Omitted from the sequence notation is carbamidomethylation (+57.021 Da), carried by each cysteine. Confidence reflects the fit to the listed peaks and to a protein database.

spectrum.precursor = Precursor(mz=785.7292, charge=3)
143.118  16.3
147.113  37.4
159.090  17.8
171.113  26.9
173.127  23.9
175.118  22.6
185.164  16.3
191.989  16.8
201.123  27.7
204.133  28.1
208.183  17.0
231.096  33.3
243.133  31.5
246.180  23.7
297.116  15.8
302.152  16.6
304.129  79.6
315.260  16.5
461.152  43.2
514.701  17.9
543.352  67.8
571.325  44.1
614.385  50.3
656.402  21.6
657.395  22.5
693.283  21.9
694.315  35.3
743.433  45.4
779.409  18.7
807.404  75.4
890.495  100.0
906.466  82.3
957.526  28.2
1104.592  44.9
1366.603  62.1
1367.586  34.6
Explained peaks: y1 +K = 147.113; y2 +V = 246.180; y3^2 +V = 173.127; y5 +PT = 543.352; y6 +A = 614.385; y7 +E = 743.433; y8 +F = 890.495; y10 +DV = 1104.592; b5 = 694.315; b6 +L = 807.404; b7 +V = 906.466; b11 = 1366.603; a6 = 779.409; internal VT = 201.123; internal TE = 231.096; internal TEDD = 461.152
Interpretation: RFVCMLVTEDDVFEAPTVVK
Est. probability: 99%
Mods: only the fixed ones
Calculated monoisotopic mass: 2354.1650 Da
Matched intensity: 60%
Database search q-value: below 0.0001
Taxon: Bos taurus
Observed mass: 2354.166 Da
Residues whose order the peaks leave open: R1-M5, T8-D10, P16-T17

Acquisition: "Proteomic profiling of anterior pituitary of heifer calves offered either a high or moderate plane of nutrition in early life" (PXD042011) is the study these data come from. The material is from Bos taurus. Experimental condition: material: anterior pituitary; time: 21 weeks of age. Digestion enzyme: trypsin. Instrument used: Q Exactive HF. Fragmentation used: HCD.